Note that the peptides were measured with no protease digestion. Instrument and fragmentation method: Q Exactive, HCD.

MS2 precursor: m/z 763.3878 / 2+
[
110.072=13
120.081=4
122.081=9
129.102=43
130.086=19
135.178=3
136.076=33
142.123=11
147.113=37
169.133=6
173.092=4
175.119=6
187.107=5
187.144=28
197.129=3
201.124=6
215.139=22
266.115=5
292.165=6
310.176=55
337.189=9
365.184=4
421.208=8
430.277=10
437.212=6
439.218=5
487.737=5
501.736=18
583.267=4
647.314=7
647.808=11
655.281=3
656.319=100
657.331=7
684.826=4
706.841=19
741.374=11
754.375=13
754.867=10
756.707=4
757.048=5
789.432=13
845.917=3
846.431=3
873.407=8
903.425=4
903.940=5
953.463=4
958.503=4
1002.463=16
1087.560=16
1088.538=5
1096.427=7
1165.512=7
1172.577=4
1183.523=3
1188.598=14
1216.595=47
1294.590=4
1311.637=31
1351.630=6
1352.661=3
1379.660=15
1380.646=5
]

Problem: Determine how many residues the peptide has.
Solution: 14 residues.

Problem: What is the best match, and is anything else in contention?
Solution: ITPGARGAFSEEYK - 0.99

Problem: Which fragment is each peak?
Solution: {"656.32": "y12^2+", "310.18": "y2", "1216.60": "b12", "129.10": "y1-H2O", "147.11": "y1", "136.08": "immonium Y", "1311.64": "y12", "187.14": "a2", "215.14": "b2", "130.09": "y1-NH3", "706.84": "y13^2+", "1087.56": "b11", "1379.66": "b13", "1188.60": "a12", "754.38": "parent-H2O^2+", "647.81": "y12-NH3^2+", "754.87": "parent-NH3^2+", "421.21": "y3-H2O", "873.41": "y7", "647.31": "y12-H2O^2+", "292.17": "y2-H2O", "439.22": "y3", "120.08": "immonium F", "1294.59": "y12-NH3", "958.50": "b10", "197.13": "b2-H2O"}

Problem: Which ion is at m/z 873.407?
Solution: It is y7 at m/z 873.407: the last 7 residues (AFSEEYK), charge 1+.